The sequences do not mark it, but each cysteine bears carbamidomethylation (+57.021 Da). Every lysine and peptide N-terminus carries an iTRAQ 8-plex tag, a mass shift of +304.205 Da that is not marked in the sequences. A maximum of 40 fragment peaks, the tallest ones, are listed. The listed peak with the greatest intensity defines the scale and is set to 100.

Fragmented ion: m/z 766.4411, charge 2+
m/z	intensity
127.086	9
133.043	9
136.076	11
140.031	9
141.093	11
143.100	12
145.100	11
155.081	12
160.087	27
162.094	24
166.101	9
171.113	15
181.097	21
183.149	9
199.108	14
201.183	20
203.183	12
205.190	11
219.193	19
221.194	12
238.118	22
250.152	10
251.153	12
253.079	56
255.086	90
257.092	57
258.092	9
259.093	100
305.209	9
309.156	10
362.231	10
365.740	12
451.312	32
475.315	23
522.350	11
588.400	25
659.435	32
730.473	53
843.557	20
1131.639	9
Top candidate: GLIAAICAGPTAL, very strong, 99%
Bonds covered: 7 of 12
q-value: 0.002
Organism: Homo sapiens
Specificity: one end was not made by the enzyme
Fragment ions: {"b5+": 730.473, "b4+": 659.435, "b3+": 588.400, "b2+": 475.315, "b6+": 843.557, "b1+": 362.231, "b9+": 1131.639, "tag ion": 305.209, "C(cam) immonium": 133.043}

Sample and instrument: The sample originates from Homo sapiens. Experimental condition: material: uterosacral ligament connective tissue. For digestion, trypsin was used. Measured on Q Exactive.